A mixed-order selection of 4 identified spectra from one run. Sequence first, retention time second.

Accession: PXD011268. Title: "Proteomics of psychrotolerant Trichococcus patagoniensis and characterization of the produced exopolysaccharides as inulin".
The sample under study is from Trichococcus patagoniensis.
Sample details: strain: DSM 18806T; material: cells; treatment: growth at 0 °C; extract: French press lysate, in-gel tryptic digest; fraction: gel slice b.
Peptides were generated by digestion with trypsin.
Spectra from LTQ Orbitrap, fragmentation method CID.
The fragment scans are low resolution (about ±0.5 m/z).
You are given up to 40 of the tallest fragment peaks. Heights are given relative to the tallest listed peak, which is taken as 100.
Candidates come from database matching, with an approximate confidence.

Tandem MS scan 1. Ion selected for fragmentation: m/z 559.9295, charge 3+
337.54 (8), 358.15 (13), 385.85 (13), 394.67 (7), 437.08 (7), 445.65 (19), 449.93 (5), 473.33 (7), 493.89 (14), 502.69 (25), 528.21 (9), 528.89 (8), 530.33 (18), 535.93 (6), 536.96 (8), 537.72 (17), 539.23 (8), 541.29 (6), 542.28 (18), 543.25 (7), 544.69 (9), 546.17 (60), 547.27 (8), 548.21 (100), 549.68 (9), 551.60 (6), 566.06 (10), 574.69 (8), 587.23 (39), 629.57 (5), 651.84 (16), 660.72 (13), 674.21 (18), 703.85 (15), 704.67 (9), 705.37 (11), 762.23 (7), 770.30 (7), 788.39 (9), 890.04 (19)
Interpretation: SNRPSYGQNSGGSNPR, probability 99%
Annotated peaks: 358.15: b3, 394.67: y8++, 445.65: b8++, 473.33: y4, 493.89: b9-H2O++, 502.69: b9++, 530.33: y5, 542.28: b5, 543.25: b5 M+1, 546.17: b10++, 574.69: b11++, 587.23: y6, 660.72: y13++, 674.21: y7, 703.85: b14++, 705.37: b6, 762.23: b7, 770.30: y8-H2O, 788.39: y8
Retention time: 8.2 min

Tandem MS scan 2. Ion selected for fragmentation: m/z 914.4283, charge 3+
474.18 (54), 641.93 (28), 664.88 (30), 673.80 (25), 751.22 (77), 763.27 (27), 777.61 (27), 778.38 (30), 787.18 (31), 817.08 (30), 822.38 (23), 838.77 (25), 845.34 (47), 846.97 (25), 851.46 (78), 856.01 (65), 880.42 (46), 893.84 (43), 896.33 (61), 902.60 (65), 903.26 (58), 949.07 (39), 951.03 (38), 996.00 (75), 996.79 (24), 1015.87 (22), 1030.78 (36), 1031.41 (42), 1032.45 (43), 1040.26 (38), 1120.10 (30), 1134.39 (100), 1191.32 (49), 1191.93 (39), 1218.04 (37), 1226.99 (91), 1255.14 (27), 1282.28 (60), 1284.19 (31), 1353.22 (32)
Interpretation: ALREDFLWGGATAANQC[Carbamidomethyl]EGGYNAGGR, probability 99%
Annotated peaks: 474.18: y5, 641.93: y12++, 751.22: y8, 763.27: y15++, 778.38: b15-H2O++, 787.18: b15++, 845.34: b7, 846.97: y18-H2O++ or y24-H2O+++, 851.46: b16++, 856.01: y18++, 880.42: y9, 949.07: y19++, 996.00: b18++, 1015.87: b19-NH3++ or b19-H2O++, 1031.41: b8, 1040.26: y10, 1134.39: b21++, 1191.32: b22++, 1226.99: b23++, 1282.28: y12, 1284.19: b25++
Retention time: 35.6 min

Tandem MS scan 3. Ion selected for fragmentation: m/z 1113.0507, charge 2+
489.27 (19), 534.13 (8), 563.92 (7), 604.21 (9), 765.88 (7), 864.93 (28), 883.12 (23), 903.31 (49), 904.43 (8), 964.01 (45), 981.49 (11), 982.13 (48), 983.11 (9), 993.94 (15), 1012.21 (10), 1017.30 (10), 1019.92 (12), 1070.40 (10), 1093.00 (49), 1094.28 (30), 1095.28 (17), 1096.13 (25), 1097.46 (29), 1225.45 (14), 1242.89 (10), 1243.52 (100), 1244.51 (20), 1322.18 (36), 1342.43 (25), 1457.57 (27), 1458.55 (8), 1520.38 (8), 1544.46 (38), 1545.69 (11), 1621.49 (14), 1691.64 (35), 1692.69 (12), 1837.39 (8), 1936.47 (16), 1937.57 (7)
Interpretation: VSYAIFSDVEPNPTTDTVNR, probability 99%
Annotated peaks: 489.27: y4, 534.13: b5, 604.21: y5, 883.12: b8, 903.31: y8, 904.43: y8 M+1, 982.13: b9, 983.11: b9 M+1, 1017.30: y9, 1019.92: y18++, 1225.45: y11-H2O, 1243.52: y11, 1244.51: y11 M+1, 1322.18: b12, 1342.43: y12, 1457.57: y13, 1458.55: y13 M+1, 1520.38: b14, 1544.46: y14, 1621.49: b15, 1691.64: y15, 1692.69: y15 M+1, 1837.39: b17, 1936.47: b18, 1937.57: b18 M+1
Retention time: 37.4 min

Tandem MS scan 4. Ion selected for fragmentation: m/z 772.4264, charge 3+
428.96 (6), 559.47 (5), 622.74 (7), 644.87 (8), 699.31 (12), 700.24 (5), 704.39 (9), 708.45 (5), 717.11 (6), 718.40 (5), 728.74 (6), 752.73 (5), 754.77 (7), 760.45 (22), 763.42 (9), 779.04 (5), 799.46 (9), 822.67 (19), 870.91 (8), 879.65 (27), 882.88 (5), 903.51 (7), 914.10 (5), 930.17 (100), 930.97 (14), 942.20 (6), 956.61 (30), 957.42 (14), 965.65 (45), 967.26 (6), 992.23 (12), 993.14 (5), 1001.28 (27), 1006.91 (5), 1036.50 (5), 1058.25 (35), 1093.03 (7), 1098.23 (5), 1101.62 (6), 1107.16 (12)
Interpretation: LSNAATIDQLGSDLAKGLLMGAR, probability 99%
Annotated peaks: 644.87: y13++, 699.31: y7-H2O, 700.24: y7-H2O M+1, 879.65: y17++, 930.17: y18++, 956.61: y19-H2O++, 965.65: y19++, 992.23: y20-H2O++, 1001.28: y20++, 1058.25: y21++, 1101.62: y22++
Retention time: 54.7 min